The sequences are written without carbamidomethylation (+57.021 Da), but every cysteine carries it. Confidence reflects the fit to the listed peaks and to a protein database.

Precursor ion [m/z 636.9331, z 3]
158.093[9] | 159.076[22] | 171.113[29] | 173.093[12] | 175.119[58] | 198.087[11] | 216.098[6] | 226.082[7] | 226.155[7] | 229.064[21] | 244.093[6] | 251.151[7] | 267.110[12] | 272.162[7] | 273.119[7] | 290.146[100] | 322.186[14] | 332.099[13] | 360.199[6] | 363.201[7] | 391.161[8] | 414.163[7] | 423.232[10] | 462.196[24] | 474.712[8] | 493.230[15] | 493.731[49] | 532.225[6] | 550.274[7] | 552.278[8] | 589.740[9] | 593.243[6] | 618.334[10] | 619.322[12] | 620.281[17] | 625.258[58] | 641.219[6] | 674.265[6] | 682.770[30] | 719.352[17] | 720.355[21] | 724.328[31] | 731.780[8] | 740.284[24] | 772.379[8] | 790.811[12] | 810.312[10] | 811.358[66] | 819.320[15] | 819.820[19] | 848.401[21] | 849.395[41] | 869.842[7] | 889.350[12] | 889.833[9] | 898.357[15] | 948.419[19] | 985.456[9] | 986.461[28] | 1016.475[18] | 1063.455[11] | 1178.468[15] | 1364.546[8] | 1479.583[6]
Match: LGTGTDGEN[+0.9840]DHSVYGDDR
Confidence: 99%
Chemical formula: C76H113N23O35
Precursor mass error: +0.3 ppm
Share of listed intensity explained: 60%
Bonds covered: 15 of 17
Protein match: Hemolymph protein (Q05432)
Organism: Bombyx mori
Neutral mass: 1907.777 Da
Peak identities:
* 290.146 = y2
* 811.358 = y7
* 175.119 = y1
* 625.258 = y5
* 724.328 = y6
* 682.770 = y12^2
* 171.113 = b2
* 740.284 = y13^2
* 462.196 = y4
* 159.076 = GT internal
* 948.419 = y8
* 819.820 = y15^2 M+1
* 819.320 = y15^2
* 1178.468 = y10
* 898.357 = y17^2
* 790.811 = y14^2
* 889.350 = y17-18^2
* 1063.455 = y9
* 198.087 = GTG-18 internal
* 889.833 = y17-17^2
* 158.093 = y1-17
* 589.740 = y10^2
* 731.780 = y13-17^2
* 474.712 = y8^2
* 1364.546 = y12
* 273.119 = y2-17
* 869.842 = y16^2
* 272.162 = b3
* 216.098 = GTG internal
* 532.225 = y9^2
* 674.265 = y12-17^2
* 593.243 = b12^2

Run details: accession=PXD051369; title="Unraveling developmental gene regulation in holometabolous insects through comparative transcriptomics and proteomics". Species: Bombyx mori. Sample details: material: whole animal; time: egg, freshly laid (white); stage: egg. The protease used was trypsin. The peptide ions were fragmented by HCD; the mass spectrometer was Orbitrap Exploris 480.